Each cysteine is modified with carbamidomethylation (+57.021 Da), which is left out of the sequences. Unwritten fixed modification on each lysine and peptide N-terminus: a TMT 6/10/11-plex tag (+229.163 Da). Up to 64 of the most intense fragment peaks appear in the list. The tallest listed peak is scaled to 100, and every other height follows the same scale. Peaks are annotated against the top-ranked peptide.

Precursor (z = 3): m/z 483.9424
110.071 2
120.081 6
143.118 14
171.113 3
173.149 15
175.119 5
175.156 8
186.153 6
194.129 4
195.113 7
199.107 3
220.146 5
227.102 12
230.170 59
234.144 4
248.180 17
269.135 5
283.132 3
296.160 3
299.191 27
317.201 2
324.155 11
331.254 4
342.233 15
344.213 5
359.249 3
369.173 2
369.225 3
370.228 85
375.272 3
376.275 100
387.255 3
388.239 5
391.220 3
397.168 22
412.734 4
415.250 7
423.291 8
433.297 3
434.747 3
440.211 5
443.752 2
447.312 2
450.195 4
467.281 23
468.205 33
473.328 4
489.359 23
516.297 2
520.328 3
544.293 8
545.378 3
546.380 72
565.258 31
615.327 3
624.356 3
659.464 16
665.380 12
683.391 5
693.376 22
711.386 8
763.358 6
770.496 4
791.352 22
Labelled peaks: y1 (376.275); y2 (489.359); y3 (546.380); y4 (659.464); b1 (397.168); b2 (468.205); b3 (565.258); b5 (791.352); y1-NH3 (359.249); y5-H2O (770.496); b2-H3PO4 (370.228); b2-H2O (450.195); b3-H3PO4 (467.281); b5-H3PO4 (693.376); a1 (369.173); a2 (440.211); a5 (763.358); LG-CO internal (143.118); LG internal (171.113); PP internal (195.113); PE-CO internal (199.107); PE internal (227.102); PPE internal (324.155); whole tag (230.170)
Peptide call: S(+79.97)APPELGIK, firm, 99%
Mods: phosphorylation on S1; Theoretical neutral mass: 1448.8046 Da; Mass error: +0.5 ppm; Share of listed intensity explained: 72%; From protein: Rho-related GTP-binding protein RhoV (RHOV, Q96L33); Location: 25-33; Measured neutral mass: 1448.805 Da; Residues whose order the peaks leave open: P4-E5

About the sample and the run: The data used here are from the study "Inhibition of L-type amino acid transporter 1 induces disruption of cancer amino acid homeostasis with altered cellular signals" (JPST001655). The biological source of the sample is Homo sapiens. Experimental condition: material: biliary tract cancer cells; strain: KKU-100; time: 15 min; extract: Fe(III)-IMAC phosphopeptide enrichment. Protein digestion was performed with trypsin. The peptides were measured on Q Exactive.